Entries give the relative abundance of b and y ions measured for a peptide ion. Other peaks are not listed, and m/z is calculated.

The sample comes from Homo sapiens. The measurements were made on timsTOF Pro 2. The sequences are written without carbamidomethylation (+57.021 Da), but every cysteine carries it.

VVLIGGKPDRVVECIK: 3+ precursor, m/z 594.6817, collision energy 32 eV
260.197,100 <y2> | 312.228,93 <b3> | 420.228,31 <y3> | 452.258,32 <y7^2> | 549.270,27 <y4>
558.298,62 <y9^2> | 622.345,26 <y10^2> | 648.339,11 <y5> | 650.856,99 <y11^2> | 679.366,64 <y12^2>
735.909,32 <y13^2> | 747.407,18 <y6> | 792.451,65 <y14^2> | 1115.588,14 <y9>

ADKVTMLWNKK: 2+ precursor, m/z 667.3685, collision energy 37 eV
315.166,61 <b3> | 389.251,22 <y3> | 414.235,94 <b4> | 515.282,62 <b5> | 575.330,44 <y4>
688.414,19 <y5> | 759.407,59 <b7> | 819.455,40 <y6> | 920.502,100 <y7> | 945.486,18 <b8>
1019.571,50 <y8>

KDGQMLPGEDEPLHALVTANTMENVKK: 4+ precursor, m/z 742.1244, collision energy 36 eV
275.208,25 <y2> | 374.276,26 <y3> | 425.229,19 <y7^2> | 429.209,58 <b4> | 478.729,26 <b9^2>
482.250,32 <y8^2> | 488.319,40 <y4> | 517.769,72 <y9^2> | 536.242,42 <b10^2> | 560.250,64 <b5>
568.292,9 <y10^2> | 600.764,15 <b11^2> | 617.362,100 <y5> | 649.290,19 <b12^2> | 673.334,59 <b6>
705.832,22 <b13^2> | 748.402,52 <y6> | 774.362,9 <b14^2> | 778.417,7 <y14^2> | 809.880,58 <b15^2>
827.408,14 <b8> | 834.959,28 <y15^2> | 849.450,15 <y7> | 866.422,7 <b16^2> | 883.485,28 <y16^2>
915.956,7 <b17^2> | 956.451,51 <b9> | 963.493,37 <y8> | 966.480,61 <b18^2> | 1001.999,22 <b19^2>
1034.530,31 <y9> | 1059.020,8 <b20^2> | 1071.478,15 <b10> | 1098.552,34 <y20^2> | 1135.578,19 <y10>
1147.078,50 <y21^2> | 1200.520,8 <b11> | 1234.646,39 <y11> | 1296.607,15 <b24^2> | 1347.730,46 <y12>
1410.657,19 <b13> | 1418.767,28 <y13>

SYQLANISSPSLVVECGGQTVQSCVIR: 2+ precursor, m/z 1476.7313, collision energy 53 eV
387.271,93 <y3> | 563.282,42 <b5> | 634.334,100 <y5> | 762.393,100 <y6> | 790.409,39 <b7>
877.441,81 <b8> | 964.473,65 <b9> | 1147.589,21 <y10> | 1459.779,44 <b14> | 1493.683,19 <y13>